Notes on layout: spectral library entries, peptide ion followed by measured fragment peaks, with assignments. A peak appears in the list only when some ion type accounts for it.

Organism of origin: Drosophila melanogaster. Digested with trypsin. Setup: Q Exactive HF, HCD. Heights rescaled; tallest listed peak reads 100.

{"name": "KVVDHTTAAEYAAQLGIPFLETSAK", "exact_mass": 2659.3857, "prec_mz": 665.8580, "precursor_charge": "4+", "mz": [101.071, 102.055, 110.072, 120.081, 129.102, 130.087, 136.076, 141.066, 147.113, 159.077, 200.103, 200.140, 201.088, 201.124, 211.144, 215.139, 217.134, 218.152, 242.149, 243.136, 245.129, 265.119, 293.112, 358.214, 406.237, 446.742, 487.256, 517.270, 526.772, 535.276, 599.289, 608.304, 630.335, 634.816, 643.823, 648.364, 679.341, 734.859, 743.373, 795.435, 796.420, 892.478, 1052.535, 1062.587], "I": [21, 15, 32, 100, 93, 6, 77, 6, 9, 7, 7, 8, 5, 4, 4, 13, 14, 5, 6, 6, 10, 7, 8, 4, 6, 16, 6, 5, 12, 6, 4, 18, 4, 6, 24, 10, 12, 4, 9, 7, 4, 37, 8, 6], "label": ["immonium Q", "immonium E", "immonium H", "immonium F", "y1-H2O", "y1-NH3", "immonium Y", "int(SA-H2O)", "y1", "int(SA)", "int(AQ)", "y2-H2O", "int(AE)", "y2-NH3", "b2-NH3", "int(LE-CO)", "int(PF-CO)", "y2", "int(QL)", "int(LE)", "int(PF)", "int(EY-CO)", "int(EY)", "int(IPF)", "y4", "y8++", "int(PFLE)", "y5-H2O", "b10++", "y5", "b11-H2O++", "b11++", "y6-H2O", "b12-H2O++", "b12++", "y6", "b13++", "b14-NH3++", "b14++", "y7", "y15-NH3++", "y8", "b10", "y10"]}
Reliability: confident

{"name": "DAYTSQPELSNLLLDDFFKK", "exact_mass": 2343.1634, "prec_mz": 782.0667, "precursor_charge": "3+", "mz": [101.071, 102.055, 120.081, 129.102, 130.086, 136.076, 147.113, 159.077, 173.128, 183.113, 187.072, 199.108, 201.123, 202.083, 216.098, 226.118, 227.103, 237.124, 247.107, 265.118, 275.208, 276.170, 340.186, 350.134, 422.276, 451.179, 569.346, 648.264, 684.377, 799.404, 831.449, 839.955, 840.457, 894.460, 895.467, 912.484, 1025.565, 1252.687, 1339.727, 1678.914], "I": [23, 7, 45, 49, 9, 100, 13, 16, 5, 7, 10, 7, 6, 3, 8, 13, 17, 7, 4, 10, 7, 3, 8, 8, 3, 5, 5, 3, 7, 7, 5, 12, 17, 3, 4, 13, 11, 6, 7, 7], "label": ["immonium Q", "immonium E", "immonium F", "y1-H2O", "y1-NH3", "immonium Y", "y1", "a2", "int(LS-CO)", "int(LS-H2O)", "b2", "int(PE-CO)", "int(LS)", "int(SN)", "int(SQ)", "int(QP)", "int(PE)", "int(YT-CO)", "int(YT-H2O)", "int(YT)", "y2", "int(FK)", "int(PEL)", "b3", "y3", "b4", "y4", "b6-H2O", "y5", "y6", "y14-NH3++", "y14++", "y14++ 13C", "y7-H2O", "y7-NH3", "y7", "y8", "y10", "y11", "y14"]}
Reliability: confident